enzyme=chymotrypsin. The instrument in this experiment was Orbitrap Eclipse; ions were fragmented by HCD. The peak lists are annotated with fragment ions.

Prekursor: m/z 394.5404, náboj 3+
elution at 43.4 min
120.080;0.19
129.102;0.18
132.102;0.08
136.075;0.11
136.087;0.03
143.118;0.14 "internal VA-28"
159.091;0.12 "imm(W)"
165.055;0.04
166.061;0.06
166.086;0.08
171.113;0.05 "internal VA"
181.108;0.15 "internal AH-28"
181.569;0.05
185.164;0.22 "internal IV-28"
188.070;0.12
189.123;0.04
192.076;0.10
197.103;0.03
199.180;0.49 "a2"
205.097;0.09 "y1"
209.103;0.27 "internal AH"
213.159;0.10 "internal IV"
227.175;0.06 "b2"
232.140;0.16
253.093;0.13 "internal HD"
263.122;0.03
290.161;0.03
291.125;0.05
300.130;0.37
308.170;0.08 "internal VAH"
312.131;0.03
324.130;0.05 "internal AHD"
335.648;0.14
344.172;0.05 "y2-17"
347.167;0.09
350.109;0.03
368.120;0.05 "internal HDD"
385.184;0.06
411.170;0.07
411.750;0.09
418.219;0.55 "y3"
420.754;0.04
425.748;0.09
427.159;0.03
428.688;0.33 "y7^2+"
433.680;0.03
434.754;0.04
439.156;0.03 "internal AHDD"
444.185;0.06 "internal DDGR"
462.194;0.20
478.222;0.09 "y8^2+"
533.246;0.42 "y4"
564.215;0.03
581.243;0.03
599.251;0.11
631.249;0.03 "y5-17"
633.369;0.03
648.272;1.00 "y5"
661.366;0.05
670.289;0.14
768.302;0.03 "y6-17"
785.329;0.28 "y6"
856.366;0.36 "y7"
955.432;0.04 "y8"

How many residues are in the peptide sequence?
The peptide is 10 residues long.

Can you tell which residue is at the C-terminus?
Tryptophan, i.e. W.

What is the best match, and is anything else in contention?
LIVAHDDGRW [99%]

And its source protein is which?
Fascin (FSCN1, Q16658), residues 92 to 101.

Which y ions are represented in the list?
y1, y3, y4, y5, y6, y7 and y8.